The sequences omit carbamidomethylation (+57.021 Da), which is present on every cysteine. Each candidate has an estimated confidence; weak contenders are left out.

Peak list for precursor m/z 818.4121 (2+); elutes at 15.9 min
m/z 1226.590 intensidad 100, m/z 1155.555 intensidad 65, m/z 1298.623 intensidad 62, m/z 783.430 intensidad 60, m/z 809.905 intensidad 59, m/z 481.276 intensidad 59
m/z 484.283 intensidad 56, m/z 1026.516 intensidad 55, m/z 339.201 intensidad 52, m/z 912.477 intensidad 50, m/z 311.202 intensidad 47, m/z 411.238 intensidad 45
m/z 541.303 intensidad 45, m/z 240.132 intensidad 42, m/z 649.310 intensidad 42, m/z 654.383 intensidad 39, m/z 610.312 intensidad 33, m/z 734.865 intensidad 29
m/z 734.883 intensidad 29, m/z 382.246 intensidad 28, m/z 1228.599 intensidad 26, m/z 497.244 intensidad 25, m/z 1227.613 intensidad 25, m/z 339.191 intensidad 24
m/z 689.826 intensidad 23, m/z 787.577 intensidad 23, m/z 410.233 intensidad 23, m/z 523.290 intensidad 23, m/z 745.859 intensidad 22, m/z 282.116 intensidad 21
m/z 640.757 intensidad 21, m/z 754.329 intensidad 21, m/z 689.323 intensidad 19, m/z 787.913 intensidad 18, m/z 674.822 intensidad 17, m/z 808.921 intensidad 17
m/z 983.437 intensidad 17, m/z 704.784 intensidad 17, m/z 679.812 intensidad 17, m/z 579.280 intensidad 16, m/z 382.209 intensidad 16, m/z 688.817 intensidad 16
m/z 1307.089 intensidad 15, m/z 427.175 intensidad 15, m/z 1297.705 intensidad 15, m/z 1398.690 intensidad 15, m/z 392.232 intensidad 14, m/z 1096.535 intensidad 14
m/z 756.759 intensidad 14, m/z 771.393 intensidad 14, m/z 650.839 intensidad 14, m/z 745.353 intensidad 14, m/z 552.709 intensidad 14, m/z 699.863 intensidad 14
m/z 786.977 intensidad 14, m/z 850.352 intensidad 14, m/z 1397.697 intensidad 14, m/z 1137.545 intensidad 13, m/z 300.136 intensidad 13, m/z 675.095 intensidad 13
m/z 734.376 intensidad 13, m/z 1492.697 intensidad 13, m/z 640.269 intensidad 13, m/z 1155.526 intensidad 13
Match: PAAVAAENEEIGSHIK
P(correct): 0.99
Modified residues: none
Chemical formula: C70H114N20O25
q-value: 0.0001
Fragment assignments: {"1226.590": "y_11", "1155.555": "y_10", "783.430": "y_7", "809.905": "p-NH3++", "481.276": "b_6", "484.283": "y_4", "1026.516": "y_9", "339.201": "b_4", "912.477": "y_8", "311.202": "a_4", "541.303": "y_5", "240.132": "b_3", "649.310": "y_12++", "654.383": "y_6", "610.312": "b_7", "689.826": "b_14++ 13C2", "410.233": "b_5", "523.290": "y_5-H2O", "745.859": "b_15++ 13C", "282.116": "internal-GSH", "689.323": "b_14++ 13C", "679.812": "b_14-H2O++", "688.817": "b_14++", "392.232": "b_5-H2O", "745.353": "b_15++", "1137.545": "y_10-H2O", "734.376": "y_14++"}

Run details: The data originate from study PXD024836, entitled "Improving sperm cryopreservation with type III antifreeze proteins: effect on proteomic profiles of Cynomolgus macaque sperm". Sample details: organism: Macaca fascicularis; material: sperm. The enzyme used for digestion was trypsin. MS/MS acquired on timsTOF Pro.